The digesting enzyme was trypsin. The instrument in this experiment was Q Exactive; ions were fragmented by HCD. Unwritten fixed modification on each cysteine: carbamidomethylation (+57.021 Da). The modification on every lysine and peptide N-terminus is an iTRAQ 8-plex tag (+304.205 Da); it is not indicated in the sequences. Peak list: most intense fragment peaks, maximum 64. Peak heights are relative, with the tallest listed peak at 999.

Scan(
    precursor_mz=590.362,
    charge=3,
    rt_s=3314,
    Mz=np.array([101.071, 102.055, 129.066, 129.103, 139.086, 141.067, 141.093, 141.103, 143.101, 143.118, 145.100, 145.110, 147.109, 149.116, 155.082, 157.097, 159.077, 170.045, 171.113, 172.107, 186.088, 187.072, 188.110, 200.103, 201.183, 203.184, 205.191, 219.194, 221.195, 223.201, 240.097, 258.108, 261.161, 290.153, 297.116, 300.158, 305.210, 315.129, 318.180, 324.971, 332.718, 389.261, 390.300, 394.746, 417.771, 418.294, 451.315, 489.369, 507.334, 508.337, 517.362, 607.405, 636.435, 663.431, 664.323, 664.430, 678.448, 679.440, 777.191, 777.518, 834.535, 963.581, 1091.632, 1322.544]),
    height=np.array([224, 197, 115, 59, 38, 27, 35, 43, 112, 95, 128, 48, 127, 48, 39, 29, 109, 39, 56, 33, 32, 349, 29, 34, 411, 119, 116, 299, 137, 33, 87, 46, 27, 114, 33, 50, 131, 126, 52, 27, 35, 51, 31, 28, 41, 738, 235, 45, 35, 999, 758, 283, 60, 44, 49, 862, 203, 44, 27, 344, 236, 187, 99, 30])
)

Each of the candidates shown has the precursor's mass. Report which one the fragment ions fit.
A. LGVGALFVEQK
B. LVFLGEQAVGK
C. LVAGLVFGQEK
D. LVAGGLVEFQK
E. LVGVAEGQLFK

Answer: B

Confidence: 99%
Peak labels: 508.337 -> y2, 664.430 -> b3, 517.362 -> b2, 418.294 -> b1, 187.072 -> GE internal, 777.518 -> b4, 607.405 -> y3, 834.535 -> b5, 451.315 -> y1, 101.071 -> imm. Q, 678.448 -> y4, 102.055 -> imm. E, 963.581 -> b6, 305.210 -> intact tag, 315.129 -> GEQ internal, 159.077 -> GE-CO internal, 1091.632 -> b7, 143.118 -> LG-CO internal, 240.097 -> EQ-H2O internal, 636.435 -> a3, 129.103 -> VG-CO internal, 171.113 -> LG internal, 318.180 -> FLG internal, 258.108 -> EQ internal, 489.369 -> a2, 200.103 -> QA internal, 297.116 -> GEQ-H2O internal, 172.107 -> QA-CO internal, 390.300 -> a1, 157.097 -> VG internal, 261.161 -> FL internal